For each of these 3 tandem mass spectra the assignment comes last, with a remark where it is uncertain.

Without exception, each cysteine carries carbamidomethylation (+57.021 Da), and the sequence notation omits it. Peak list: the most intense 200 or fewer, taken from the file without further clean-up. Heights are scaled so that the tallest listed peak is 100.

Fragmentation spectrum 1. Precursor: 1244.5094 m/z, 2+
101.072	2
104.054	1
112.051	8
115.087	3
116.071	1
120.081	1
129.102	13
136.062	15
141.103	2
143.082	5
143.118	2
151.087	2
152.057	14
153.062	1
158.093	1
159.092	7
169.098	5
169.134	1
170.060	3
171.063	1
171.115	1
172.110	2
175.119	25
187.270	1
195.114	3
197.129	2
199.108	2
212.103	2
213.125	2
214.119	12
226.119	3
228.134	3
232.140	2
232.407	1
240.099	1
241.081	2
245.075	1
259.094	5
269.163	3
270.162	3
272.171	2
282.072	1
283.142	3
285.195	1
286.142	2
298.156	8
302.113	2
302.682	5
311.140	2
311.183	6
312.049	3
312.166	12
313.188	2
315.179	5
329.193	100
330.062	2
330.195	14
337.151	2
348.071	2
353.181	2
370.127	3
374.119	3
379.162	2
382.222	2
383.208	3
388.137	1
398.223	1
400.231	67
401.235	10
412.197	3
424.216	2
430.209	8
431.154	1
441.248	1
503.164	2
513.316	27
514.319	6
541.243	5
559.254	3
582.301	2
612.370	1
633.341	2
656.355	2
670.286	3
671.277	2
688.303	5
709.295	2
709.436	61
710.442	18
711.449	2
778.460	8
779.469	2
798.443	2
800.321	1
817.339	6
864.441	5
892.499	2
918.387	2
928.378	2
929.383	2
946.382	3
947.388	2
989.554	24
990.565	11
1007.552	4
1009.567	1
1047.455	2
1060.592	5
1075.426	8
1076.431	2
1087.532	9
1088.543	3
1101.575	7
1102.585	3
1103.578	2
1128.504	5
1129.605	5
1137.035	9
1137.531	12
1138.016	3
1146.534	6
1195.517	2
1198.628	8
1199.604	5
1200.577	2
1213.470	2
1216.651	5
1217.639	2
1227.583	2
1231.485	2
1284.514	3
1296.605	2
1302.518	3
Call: unidentified

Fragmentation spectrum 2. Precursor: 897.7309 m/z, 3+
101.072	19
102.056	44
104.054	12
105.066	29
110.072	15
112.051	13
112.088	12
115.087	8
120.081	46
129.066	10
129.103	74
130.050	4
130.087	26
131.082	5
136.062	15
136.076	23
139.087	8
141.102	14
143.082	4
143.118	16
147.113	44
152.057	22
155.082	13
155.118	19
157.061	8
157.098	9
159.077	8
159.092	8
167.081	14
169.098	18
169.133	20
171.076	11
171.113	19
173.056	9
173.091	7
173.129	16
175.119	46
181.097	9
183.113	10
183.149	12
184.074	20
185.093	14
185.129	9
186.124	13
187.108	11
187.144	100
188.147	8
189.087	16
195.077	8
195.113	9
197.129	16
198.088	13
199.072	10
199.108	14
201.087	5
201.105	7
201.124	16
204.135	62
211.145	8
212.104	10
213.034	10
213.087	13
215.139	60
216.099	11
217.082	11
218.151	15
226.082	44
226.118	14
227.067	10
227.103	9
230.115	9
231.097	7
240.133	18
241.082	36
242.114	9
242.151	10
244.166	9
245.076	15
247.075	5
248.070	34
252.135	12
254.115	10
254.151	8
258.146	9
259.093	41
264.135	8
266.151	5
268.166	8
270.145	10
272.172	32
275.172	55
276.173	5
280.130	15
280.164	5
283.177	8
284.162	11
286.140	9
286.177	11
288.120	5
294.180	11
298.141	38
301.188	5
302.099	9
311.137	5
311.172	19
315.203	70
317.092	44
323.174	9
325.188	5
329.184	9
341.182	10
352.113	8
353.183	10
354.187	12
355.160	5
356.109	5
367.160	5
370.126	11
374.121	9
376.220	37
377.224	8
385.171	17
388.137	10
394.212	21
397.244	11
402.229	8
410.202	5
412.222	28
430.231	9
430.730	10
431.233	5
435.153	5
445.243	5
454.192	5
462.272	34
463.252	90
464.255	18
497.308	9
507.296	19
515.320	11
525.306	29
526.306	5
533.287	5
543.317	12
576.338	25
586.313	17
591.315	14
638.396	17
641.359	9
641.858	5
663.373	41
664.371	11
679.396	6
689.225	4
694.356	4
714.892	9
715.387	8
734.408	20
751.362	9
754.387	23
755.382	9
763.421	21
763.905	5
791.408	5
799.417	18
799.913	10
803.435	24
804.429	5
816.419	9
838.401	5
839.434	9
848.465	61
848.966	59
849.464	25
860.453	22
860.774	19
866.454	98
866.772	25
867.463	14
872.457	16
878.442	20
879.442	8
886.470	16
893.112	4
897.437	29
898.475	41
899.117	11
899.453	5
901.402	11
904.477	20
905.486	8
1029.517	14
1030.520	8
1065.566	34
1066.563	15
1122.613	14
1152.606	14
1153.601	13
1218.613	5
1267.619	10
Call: TLAGSILGDEEEEEDTTS[+79.9663]ASISTAGK (prob. 95%)
Annotation:
a2 187.14
y5 463.25
y1-H2O 129.10
y2 204.14
b2 215.14
y3 275.17
y1 147.11
E immonium 102.06
y7 663.37
y4 376.22
b6-H2O 525.31
b5-H2O 412.22
y1-NH3 130.09
y6 576.34
y9-H3PO4 803.44
y8 734.41
y10-H3PO4 904.48
y5 isotope 464.26
b7-H2O 638.40
b2-H2O 197.13
y2-H2O 186.12
int AGS-H2O 198.09
b6 543.32
y2-NH3 187.11
y9 901.40
y7 isotope 664.37
int EEE-H2O 370.13
int AGS 216.10
a6 515.32
b3 286.18
int LAG 242.15
int TAG-H2O 212.10
int EEE 388.14
int DEE 374.12
int LGD 286.14
int LAGS 329.18
b5 430.23
int TAG 230.12
int GDE 302.10
y3-NH3 258.15
y4 isotope 377.22
a2 isotope 188.15
b3-H2O 268.17
y10-H3PO4 isotope 905.49
b4-H2O 325.19
b5 isotope 431.23
y9-H3PO4 isotope 804.43
int DEE-H2O 356.11
y5-H2O 445.24
y3 isotope 276.17
b6-H2O isotope 526.31

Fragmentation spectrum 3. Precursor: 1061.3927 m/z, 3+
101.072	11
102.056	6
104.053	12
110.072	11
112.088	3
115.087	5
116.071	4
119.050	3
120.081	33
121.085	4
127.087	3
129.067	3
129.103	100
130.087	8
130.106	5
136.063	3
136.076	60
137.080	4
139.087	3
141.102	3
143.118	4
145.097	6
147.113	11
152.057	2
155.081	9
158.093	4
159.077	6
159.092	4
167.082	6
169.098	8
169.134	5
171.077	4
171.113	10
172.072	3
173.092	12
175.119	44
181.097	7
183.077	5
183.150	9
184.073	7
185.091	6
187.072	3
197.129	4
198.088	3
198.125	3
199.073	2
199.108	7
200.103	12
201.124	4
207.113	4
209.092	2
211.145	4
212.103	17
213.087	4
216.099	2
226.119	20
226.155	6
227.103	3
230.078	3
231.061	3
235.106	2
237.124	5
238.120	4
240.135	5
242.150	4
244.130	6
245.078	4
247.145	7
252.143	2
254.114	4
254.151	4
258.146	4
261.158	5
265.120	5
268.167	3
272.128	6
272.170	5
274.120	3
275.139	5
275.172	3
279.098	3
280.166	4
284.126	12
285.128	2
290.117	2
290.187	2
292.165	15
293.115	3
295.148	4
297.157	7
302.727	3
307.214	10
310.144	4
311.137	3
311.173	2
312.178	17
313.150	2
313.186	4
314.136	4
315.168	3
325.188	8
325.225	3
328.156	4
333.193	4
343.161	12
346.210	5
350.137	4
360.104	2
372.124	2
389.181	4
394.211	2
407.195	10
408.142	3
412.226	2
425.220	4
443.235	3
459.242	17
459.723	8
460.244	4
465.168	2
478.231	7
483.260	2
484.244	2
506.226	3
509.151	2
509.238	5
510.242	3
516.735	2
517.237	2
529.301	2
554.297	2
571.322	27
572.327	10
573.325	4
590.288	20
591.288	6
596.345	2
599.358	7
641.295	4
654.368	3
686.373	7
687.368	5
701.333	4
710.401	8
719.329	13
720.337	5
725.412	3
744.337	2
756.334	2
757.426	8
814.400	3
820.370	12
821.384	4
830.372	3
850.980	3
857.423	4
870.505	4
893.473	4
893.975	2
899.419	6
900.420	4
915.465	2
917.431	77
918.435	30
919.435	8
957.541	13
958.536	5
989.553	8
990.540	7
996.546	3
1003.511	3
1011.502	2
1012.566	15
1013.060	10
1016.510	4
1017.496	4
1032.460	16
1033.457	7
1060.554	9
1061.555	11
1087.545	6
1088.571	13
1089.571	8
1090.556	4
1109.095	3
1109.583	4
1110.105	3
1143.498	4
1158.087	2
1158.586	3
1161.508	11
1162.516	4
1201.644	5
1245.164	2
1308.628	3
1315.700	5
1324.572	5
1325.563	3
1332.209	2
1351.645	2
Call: YKDAYDDDDEDNMS[+79.9663]TYEDPTEMFHR (prob. 80%); YKDAYDDDDEDNMST[+79.9663]YEDPTEMFHR (prob. 20%)
Annotation for the leading candidate:
y7 917.43
Y immonium 136.08
y1 175.12
F immonium 120.08
y7 isotope 918.44
y4 590.29
y2 312.18
y3 459.24
y8 1032.46
b2 292.17
y5 719.33
y6 820.37
M immonium 104.05
y9 1161.51
H immonium 110.07
b3 407.20
y7 2nd isotope 919.44
b4 478.23
y8 isotope 1033.46
y4 isotope 591.29
y7-H2O 899.42
E immonium 102.06
y5 isotope 720.34
b2-NH3 275.14
y10 1324.57
y7-H2O isotope 900.42
y9 isotope 1162.52
y9-H2O 1143.50
y2 isotope 313.19
y6 isotope 821.38
y1-NH3 158.09
int PTE-H2O 310.14
int DAY 350.14
int PTE 328.16
b5 641.30
int DPT 314.14
y2-NH3 295.15
F immonium isotope 121.09
Y immonium isotope 137.08
b3-H2O 389.18
y3 isotope 460.24
int KDA 315.17
y10 isotope 1325.56
int YED 408.14
R-NH3 immonium 112.09
y8(2+) isotope 517.24
y8(2+) 516.74
int DAYD 465.17
int YDDD 509.15
int DDE 360.10

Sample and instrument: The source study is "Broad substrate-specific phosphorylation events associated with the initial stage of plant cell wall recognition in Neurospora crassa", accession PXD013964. Sampled organism(s): Neurospora crassa. Recorded for this sample: strain: FGSC 2489; genotype: wild type; medium: Vogel's salts, pre-grown on 2% sucrose; treatment: D-galacturonic acid + L-rhamnose; dose: 1 mM each; time: 2 minute; extract: IMAC phosphopeptide enrichment. Analysis was carried out on Q Exactive.